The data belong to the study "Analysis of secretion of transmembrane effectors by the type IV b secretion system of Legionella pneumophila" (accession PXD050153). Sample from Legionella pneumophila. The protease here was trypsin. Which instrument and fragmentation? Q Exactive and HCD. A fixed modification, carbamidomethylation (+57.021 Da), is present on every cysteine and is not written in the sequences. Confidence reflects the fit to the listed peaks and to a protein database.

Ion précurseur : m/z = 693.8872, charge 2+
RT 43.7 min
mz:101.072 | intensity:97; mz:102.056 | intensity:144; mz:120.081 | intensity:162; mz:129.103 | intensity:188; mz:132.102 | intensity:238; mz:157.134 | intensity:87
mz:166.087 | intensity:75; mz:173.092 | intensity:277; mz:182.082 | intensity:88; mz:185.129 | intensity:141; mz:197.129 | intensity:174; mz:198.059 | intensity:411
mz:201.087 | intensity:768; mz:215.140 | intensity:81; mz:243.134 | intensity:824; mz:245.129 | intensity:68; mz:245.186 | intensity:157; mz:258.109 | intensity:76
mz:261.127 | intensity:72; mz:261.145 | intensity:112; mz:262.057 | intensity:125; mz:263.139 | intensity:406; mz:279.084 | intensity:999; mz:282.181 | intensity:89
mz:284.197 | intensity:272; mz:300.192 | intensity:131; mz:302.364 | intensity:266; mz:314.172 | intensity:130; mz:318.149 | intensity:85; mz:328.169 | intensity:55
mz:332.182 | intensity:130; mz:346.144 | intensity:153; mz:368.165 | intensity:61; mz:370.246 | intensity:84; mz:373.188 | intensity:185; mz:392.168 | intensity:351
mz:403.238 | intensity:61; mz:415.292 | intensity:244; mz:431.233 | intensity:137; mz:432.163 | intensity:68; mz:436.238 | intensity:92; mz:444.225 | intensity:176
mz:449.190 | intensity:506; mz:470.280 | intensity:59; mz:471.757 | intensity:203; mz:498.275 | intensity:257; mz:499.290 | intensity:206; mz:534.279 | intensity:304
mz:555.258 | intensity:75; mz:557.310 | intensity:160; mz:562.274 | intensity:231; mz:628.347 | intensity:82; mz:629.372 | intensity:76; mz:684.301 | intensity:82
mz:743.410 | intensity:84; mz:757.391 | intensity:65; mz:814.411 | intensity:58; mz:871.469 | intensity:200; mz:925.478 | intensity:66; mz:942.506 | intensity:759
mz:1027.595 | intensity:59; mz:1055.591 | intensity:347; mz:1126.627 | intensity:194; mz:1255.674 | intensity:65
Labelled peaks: Q immonium at 101.072, E immonium at 102.056, F immonium at 120.081, y(1) at 132.102, y(2)-H2O at 243.134, y(2) at 261.145, y(3)-H2O at 314.172, y(3) at 332.182, b(3) at 370.246, internal PFQ at 373.188, b(7)^2 at 436.238, internal PFQA at 444.225, b(8)^2 at 471.757, b(4) at 499.290, internal PFQAI at 557.310, internal PFQAIA at 628.347, b(6) at 743.410, b(7) at 871.469, b(8)-NH3 at 925.478, b(8) at 942.506, a(9) at 1027.595, b(9) at 1055.591, b(10) at 1126.627, b(11) at 1255.674
Candidates:
1. KIQEPFQAIAEL, confident
PTMs: none
Chemical formula: C64H103N15O19
Precursor error: +3.2 ppm
Matched intensity: 38%
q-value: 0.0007
Peptide ends: one end was not made by the enzyme
Order taken from the database: K1-Q3, P5-F6